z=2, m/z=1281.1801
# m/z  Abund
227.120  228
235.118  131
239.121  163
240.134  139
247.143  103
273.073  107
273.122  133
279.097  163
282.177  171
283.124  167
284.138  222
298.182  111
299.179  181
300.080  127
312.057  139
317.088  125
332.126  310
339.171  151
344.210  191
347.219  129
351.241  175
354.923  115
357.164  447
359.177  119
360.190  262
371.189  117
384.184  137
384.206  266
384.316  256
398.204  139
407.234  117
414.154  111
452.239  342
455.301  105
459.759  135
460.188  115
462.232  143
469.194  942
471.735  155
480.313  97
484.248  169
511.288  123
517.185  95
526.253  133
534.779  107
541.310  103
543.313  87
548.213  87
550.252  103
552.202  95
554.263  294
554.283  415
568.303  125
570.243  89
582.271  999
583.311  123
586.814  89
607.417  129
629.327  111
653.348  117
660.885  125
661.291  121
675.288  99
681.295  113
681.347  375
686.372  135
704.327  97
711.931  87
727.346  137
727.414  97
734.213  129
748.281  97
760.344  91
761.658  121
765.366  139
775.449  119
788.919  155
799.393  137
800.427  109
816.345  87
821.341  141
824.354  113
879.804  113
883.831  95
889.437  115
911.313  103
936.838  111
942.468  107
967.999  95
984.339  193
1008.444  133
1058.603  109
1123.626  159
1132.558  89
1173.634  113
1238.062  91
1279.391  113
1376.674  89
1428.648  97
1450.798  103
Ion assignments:
1123.626 → y(9)
1450.798 → y(12)
469.194 → b(4)
582.271 → b(5)
681.347 → b(6)
554.283 → a(5)
653.348 → a(6)
Best hit: (-17.03)-QIEDLVPVYAVLDYTNSEIIKR (confidence 60%)
Measured neutral mass: 2560.346 Da

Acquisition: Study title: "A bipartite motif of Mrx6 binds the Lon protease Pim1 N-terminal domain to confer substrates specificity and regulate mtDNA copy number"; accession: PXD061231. The origin of the sample is Saccharomyces cerevisiae. Sample conditions: material: mitochondria. Proteins were cut into peptides with trypsin. The measurements were made on impact II. Fragments with a clear isotope pattern were recalculated as singly charged ions.